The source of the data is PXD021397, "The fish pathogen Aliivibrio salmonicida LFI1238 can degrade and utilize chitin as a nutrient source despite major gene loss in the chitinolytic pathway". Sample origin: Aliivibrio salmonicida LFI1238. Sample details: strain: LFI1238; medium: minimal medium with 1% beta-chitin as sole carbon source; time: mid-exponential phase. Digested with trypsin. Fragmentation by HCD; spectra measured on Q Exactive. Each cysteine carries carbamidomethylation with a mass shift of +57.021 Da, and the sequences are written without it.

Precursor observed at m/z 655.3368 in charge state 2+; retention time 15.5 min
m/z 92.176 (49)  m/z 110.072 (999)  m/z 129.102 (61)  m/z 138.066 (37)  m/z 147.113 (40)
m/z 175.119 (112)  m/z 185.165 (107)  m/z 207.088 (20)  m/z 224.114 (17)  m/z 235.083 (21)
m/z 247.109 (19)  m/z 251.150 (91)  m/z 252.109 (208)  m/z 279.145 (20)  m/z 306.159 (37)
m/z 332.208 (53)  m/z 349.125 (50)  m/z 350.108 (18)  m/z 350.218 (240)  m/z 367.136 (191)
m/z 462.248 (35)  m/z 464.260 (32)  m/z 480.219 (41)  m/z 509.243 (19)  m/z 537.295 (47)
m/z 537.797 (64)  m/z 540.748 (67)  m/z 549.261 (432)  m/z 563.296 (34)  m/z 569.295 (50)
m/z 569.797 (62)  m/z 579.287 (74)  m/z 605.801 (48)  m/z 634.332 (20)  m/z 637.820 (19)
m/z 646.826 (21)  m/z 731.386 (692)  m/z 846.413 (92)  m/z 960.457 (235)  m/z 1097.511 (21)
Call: VLHNDPATGVMR
Certainty: 0.99
PTMs: none | Calculated mass: 1308.6609 Da | Taxon: Aliivibrio salmonicida | Precursor neutral mass: 1308.659 Da
Explained peaks:
m/z 175.119: y1
m/z 306.159: y2
m/z 462.248: y4
m/z 563.296: y5
m/z 634.332: y6
m/z 731.386: y7
m/z 846.413: y8
m/z 960.457: y9
m/z 1097.511: y10
m/z 549.261: y10(2+)
m/z 605.801: y11(2+)
m/z 350.218: b3
m/z 464.260: b4
m/z 579.287: b5
m/z 540.748: y10-NH3(2+)
m/z 332.208: b3-H2O
m/z 185.165: a2
m/z 646.826: precursor-NH3(2+)
m/z 224.114: int. HN-CO
m/z 251.150: int. LH
m/z 252.109: int. HN
m/z 367.136: int. HND
m/z 480.219: int. LHND
m/z 110.072: imm. H